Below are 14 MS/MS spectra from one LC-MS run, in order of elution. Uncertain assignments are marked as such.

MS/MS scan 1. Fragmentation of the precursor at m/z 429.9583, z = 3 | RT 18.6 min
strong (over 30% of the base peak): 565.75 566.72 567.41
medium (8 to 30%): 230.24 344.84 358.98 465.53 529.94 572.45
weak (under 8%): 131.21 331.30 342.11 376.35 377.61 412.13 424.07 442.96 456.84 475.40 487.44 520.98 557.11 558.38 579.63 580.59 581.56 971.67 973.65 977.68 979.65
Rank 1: none found

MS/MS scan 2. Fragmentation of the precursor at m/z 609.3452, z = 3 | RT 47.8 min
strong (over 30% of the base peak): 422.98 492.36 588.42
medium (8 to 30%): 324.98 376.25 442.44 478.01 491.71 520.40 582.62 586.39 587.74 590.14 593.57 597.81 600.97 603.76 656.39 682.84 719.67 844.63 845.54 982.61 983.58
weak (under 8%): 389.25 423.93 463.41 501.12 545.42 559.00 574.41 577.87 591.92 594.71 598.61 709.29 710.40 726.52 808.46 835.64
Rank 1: none found

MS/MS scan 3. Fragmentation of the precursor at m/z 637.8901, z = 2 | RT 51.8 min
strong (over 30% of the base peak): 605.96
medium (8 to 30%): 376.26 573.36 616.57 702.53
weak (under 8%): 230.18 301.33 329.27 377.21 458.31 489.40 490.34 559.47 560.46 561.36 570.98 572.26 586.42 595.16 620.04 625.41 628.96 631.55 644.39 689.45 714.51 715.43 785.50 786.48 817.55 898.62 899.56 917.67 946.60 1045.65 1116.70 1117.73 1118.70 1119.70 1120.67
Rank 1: [TMT6plex]-EQVEALK[TMT6plex] - 0.70; alternatively [TMT6plex]-EQVEAIK[TMT6plex] - 0.10; alternatively anything else - 0.20
Fragment ions for the first candidate:
376.26	y(1)
377.21	y(1) 13C
489.40	y(2)
490.34	y(2) 13C
560.46	y(3)
561.36	y(3) 13C
586.42	b(3)
628.96	precursor-H2O²⁺
689.45	y(4)
715.43	b(4)
786.48	b(5)
898.62	y(6)-H2O

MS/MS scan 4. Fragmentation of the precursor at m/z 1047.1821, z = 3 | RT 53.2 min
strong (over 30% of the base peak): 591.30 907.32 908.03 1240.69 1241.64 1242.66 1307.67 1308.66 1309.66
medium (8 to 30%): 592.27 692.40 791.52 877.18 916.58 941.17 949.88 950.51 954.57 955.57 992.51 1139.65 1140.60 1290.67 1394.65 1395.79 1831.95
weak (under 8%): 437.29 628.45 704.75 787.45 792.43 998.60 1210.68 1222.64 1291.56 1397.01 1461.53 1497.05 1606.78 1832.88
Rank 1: unassigned

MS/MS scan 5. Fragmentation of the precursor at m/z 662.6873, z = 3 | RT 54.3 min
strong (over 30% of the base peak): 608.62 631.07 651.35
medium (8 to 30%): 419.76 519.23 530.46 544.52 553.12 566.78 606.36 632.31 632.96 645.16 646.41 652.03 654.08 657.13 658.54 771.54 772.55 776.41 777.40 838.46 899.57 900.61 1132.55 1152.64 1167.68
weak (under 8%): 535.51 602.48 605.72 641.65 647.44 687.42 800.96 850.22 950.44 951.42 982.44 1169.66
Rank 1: [TMT6plex]-QSSEDSSHQISALVLR - 0.85; alternatively anything else - 0.15
Mods: a TMT 6/10/11-plex tag on the N-terminus; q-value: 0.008; Protein match: Rab GTPase-binding effector protein 1 (RABEP1, Q15276); Protein positions: 587-602
Fragment ions:
519.23	y(9)²⁺
535.51	b(8)-H2O²⁺
544.52	b(8)²⁺
605.72	y(11)²⁺
608.62	b(9)²⁺
658.54	y(6)
771.54	y(7) or y(14)²⁺
776.41	b(5)
850.22	b(14)²⁺
899.57	y(8)
950.44	b(7)

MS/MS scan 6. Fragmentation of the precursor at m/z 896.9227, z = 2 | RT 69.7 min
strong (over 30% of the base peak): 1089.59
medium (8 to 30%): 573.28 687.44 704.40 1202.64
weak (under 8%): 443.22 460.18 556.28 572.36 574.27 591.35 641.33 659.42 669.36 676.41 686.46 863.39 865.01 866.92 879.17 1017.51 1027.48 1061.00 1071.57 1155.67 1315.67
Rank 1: no confident match

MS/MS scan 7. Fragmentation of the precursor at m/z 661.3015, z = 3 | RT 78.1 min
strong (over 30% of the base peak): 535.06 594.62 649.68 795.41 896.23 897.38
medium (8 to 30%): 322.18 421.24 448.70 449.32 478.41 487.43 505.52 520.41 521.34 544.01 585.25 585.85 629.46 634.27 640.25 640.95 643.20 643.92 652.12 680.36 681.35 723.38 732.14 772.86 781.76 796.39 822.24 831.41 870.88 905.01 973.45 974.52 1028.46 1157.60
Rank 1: unidentified

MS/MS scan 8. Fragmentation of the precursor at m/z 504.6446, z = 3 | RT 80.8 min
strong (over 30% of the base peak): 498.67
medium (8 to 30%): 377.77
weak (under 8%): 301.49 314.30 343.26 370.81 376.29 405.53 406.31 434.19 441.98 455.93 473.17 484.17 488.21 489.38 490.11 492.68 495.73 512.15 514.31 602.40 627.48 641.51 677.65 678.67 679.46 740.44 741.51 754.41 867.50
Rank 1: none found

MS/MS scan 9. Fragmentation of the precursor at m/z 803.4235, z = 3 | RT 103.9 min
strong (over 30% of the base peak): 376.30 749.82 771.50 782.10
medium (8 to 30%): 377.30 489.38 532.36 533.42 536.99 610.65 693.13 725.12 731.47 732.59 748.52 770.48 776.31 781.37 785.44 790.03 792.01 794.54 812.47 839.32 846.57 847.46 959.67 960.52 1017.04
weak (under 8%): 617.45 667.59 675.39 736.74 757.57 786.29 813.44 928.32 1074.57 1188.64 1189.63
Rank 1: unassigned

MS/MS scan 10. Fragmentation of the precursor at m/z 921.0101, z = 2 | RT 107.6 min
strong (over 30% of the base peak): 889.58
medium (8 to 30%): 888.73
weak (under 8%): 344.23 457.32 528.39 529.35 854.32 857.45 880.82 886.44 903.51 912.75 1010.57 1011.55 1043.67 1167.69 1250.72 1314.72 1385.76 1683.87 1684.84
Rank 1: unassigned

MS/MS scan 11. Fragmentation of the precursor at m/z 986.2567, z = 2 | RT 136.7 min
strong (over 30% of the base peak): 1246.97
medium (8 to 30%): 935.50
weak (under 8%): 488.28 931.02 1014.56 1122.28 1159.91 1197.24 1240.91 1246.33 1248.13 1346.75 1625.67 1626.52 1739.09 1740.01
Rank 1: unknown

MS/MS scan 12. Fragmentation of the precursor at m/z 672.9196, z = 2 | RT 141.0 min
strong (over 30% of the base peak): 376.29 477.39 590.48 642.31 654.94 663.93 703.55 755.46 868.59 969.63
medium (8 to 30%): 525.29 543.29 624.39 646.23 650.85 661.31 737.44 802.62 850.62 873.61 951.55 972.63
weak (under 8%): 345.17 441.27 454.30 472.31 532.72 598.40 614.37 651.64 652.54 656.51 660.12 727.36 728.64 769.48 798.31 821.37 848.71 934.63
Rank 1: unidentified

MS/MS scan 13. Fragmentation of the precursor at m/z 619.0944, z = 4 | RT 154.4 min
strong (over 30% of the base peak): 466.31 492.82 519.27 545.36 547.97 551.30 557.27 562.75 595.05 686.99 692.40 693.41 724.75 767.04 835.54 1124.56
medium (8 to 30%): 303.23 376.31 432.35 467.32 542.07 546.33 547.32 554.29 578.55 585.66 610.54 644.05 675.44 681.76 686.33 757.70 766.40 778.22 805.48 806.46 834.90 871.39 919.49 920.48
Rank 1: unknown

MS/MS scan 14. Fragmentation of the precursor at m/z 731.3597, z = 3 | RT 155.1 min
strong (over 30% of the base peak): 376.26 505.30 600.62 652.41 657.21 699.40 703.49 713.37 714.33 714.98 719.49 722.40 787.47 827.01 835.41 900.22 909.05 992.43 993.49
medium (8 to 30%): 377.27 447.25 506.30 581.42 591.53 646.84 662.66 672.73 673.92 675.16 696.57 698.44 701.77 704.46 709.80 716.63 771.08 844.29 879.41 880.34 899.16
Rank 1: no reliable match

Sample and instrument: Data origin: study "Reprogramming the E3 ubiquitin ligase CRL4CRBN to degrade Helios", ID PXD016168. The sample was prepared from Homo sapiens. Sample details: run type: fraction series; strain: Jurkat; material: cells; health: T-cell acute lymphoblastic leukemia cell line; time: 4 hours; tmt channels: vehicle (DMSO) x3, ALV1 1 µM, ALV2 1 µM; fraction: 9. The protease here was trypsin. Spectra were acquired by CID fragmentation; the instrument was Orbitrap Fusion Lumos. Fragment m/z values are accurate only to about 0.5.